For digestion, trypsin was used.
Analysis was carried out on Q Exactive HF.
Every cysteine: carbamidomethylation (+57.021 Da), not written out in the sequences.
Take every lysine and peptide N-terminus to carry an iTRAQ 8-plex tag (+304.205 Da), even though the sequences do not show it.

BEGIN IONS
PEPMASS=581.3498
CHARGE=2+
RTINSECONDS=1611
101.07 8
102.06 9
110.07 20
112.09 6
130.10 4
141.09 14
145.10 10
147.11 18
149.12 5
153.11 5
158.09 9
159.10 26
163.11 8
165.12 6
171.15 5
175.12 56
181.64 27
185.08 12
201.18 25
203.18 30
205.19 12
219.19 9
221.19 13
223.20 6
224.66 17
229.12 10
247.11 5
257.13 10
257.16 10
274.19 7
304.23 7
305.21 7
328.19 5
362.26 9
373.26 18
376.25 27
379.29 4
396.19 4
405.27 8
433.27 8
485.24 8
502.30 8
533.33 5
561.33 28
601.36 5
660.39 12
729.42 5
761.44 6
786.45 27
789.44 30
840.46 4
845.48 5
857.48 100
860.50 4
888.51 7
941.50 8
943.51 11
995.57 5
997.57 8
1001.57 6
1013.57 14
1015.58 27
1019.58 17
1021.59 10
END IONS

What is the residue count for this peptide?
Peptide length = 8 residues.

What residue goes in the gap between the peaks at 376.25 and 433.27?
A difference of 57.02 is observed; it matches glycine (G), residue mass 57.02.

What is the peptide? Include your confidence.
#1 AGQVEVVR (prob. 99%)

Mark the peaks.
ion	m/z
y1	175.12
y2	274.19
y3	373.26
y4	502.30
y5	601.36
y6	729.42
y7	786.45
b1	376.25
b2	433.27
b3	561.33
b4	660.39
b5	789.44
b6	888.51
y1-NH3	158.09
y2-NH3	257.16
a2	405.27
a3	533.33
a5	761.44
a6	860.50
VEV internal	328.19
imm(Q)	101.07
imm(E)	102.06
imm(R-NH3)	112.09
cleaved tag	305.21